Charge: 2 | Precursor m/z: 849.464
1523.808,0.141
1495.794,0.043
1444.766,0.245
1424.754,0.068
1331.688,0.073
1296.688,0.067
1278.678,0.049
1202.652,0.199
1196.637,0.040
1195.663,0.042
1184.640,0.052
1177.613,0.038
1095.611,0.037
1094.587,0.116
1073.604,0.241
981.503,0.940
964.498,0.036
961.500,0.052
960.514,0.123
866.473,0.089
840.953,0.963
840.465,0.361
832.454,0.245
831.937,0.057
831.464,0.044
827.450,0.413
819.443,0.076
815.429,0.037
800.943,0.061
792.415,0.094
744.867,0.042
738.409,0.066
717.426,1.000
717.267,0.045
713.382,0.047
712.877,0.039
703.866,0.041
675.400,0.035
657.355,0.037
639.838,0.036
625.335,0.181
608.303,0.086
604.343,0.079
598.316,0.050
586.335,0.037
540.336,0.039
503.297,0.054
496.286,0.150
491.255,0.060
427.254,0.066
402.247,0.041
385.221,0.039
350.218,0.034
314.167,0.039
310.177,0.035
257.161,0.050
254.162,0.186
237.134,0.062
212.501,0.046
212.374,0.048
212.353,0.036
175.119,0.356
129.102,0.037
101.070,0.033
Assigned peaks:
175.119 → y1
402.247 → y3
503.297 → y4
604.343 → y5
717.426 → y6
832.454 → y7
960.514 → y8
1073.604 → y9
1202.652 → y10
1331.688 → y11
1444.766 → y12
800.943 → y13++
254.162 → b2
496.286 → b4
625.335 → b5
738.409 → b6
866.473 → b7
981.503 → b8
491.255 → b8++
1094.587 → b9
598.316 → b10++
1296.688 → b11
1424.754 → b12
712.877 → b12++
1523.808 → b13
257.161 → y2-NH3
385.221 → y3-NH3
586.335 → y5-H2O
815.429 → y7-NH3
1184.640 → y10-H2O
792.415 → y13-NH3++
237.134 → b2-NH3
350.218 → b3-NH3
608.303 → b5-NH3
1177.613 → b10-H2O
1278.678 → b11-H2O
639.838 → b11-H2O++
703.866 → b12-H2O++
840.465 → parent-H2O++
840.953 → parent-NH3++
101.070 → immonium Q
713.382 → b12++ 13C
Assignment: PRLEELQDLTTQVR 99%
Modifications: none
Molecular formula: C72H124N22O25
Monoisotopic mass: 1696.9108 Da
Cleavages seen: 13 of 13
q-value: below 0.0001
Protein's organism: Cellulophaga lytica
Precursor neutral mass: 1696.913 Da
Order taken from the database: none

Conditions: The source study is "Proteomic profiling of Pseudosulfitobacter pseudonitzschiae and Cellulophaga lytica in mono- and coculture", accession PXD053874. The study's record names Cellulophaga lytica and Pseudosulfitobacter pseudonitzschiae. The sample: material: cells from agar colonies; medium: RMAR agar (1.2% agar). For digestion, trypsin was used. Run on Orbitrap Exploris 480, fragmented with HCD.